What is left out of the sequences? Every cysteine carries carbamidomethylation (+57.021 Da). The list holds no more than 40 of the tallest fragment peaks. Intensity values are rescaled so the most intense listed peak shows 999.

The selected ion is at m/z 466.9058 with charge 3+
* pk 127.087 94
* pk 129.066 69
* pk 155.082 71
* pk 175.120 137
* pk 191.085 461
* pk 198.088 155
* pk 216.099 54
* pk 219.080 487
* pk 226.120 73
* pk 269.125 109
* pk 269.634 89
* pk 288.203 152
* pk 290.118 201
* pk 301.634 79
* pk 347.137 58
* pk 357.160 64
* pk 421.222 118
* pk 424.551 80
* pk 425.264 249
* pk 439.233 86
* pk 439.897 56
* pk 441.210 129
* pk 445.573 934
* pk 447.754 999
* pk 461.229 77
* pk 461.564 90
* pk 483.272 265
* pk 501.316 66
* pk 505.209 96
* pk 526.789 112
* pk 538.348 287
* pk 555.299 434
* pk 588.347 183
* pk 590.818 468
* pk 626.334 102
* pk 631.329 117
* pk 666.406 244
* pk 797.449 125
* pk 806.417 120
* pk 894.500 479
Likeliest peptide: M[Oxidation]AAGSAPMQLHLR
Confidence: 99%
Precursor error: +3.4 ppm | Protein: Apolipoprotein M (APOM, O95445) | Organism: Homo sapiens | Order not shown by the fragments: none
Peak identities:
* pk 127.087 94 = ?
* pk 129.066 69 = int AG
* pk 155.082 71 = b2-64
* pk 175.120 137 = y1
* pk 191.085 461 = a2
* pk 198.088 155 = int AGS-18
* pk 216.099 54 = int AGS
* pk 219.080 487 = b2
* pk 226.120 73 = b3-64
* pk 269.125 109 = ?
* pk 269.634 89 = ?
* pk 288.203 152 = y2
* pk 290.118 201 = b3
* pk 301.634 79 = ?
* pk 347.137 58 = b4
* pk 357.160 64 = int PMQ
* pk 421.222 118 = ?
* pk 424.551 80 = ?
* pk 425.264 249 = y3
* pk 439.233 86 = ?
* pk 439.897 56 = ?
* pk 441.210 129 = b6-64
* pk 445.573 934 = precursor-64^3
* pk 447.754 999 = y7^2
* pk 461.229 77 = precursor-17^3
* pk 461.564 90 = precursor-17^3 iso1
* pk 483.272 265 = y8^2
* pk 501.316 66 = ?
* pk 505.209 96 = b6
* pk 526.789 112 = y9^2
* pk 538.348 287 = y4
* pk 555.299 434 = y10^2
* pk 588.347 183 = ?
* pk 590.818 468 = y11^2
* pk 626.334 102 = y12^2
* pk 631.329 117 = ?
* pk 666.406 244 = y5
* pk 797.449 125 = y6
* pk 806.417 120 = ?
* pk 894.500 479 = y7

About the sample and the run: Sample species: Homo sapiens. Fragmentation: HCD.